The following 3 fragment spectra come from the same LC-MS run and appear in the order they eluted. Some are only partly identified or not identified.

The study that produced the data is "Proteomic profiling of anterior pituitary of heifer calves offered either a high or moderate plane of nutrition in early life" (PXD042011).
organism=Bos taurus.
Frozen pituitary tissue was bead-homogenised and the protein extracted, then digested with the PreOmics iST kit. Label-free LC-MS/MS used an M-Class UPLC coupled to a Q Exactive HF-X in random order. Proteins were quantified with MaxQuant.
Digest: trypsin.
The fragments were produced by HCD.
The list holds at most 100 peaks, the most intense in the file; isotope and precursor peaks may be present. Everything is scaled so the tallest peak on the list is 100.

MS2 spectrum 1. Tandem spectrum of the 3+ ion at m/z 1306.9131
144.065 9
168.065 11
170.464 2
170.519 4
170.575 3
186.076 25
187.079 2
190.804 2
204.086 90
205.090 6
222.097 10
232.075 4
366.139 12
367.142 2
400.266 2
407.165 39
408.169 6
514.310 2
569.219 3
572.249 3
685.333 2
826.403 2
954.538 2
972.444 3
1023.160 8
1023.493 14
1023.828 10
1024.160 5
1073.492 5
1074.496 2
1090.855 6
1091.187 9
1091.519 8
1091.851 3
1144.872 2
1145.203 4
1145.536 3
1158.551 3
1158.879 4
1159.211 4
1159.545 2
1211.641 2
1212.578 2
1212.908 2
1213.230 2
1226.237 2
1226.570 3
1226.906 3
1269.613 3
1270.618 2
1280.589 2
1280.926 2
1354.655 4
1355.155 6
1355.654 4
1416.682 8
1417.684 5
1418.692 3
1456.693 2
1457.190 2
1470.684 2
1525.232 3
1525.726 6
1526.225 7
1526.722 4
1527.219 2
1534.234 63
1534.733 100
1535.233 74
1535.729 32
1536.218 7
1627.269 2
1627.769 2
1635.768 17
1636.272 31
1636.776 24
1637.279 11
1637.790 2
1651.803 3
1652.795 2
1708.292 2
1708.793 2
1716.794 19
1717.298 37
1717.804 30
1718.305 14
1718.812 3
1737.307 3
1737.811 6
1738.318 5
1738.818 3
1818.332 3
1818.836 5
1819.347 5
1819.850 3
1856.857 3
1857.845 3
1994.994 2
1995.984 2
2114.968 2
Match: unassigned

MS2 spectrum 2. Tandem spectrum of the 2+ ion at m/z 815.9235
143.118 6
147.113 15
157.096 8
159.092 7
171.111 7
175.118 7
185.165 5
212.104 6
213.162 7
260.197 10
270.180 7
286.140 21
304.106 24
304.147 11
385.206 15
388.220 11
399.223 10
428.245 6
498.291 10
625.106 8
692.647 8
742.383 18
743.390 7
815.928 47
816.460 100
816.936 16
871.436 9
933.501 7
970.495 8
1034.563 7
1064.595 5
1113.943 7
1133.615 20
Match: VAVLDYVEPSPQGTR
Match confidence: probable, 90%
Could also be: none
Chemical formula: C72H115N19O24 | Calculated mass: 1629.8362 Da | Precursor mass error: -2.3 ppm | Matched intensity: 28% | Bonds covered: 6 of 14 | Species: Bos taurus
Labelled peaks: a2 (143.12), b2 (171.11), y1 (175.12), b3 (270.18), internal-AVLD (399.22), b5 (498.29), y7 (742.38), y7 isotope (743.39), prec++ (815.93), y9 (970.50)

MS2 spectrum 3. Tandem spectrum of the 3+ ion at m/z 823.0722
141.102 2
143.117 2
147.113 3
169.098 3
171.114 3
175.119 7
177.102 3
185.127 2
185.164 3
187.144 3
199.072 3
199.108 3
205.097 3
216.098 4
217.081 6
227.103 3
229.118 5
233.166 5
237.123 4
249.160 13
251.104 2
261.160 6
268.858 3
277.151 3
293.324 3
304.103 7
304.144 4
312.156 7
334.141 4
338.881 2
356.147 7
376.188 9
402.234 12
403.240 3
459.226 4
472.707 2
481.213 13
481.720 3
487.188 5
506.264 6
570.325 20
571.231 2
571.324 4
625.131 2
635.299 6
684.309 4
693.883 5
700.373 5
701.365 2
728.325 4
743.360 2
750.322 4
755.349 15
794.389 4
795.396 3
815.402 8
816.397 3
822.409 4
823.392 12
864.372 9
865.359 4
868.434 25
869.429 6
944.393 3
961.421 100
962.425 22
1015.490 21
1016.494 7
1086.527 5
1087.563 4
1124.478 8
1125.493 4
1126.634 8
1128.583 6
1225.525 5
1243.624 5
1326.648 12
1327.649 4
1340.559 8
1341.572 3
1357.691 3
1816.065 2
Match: unknown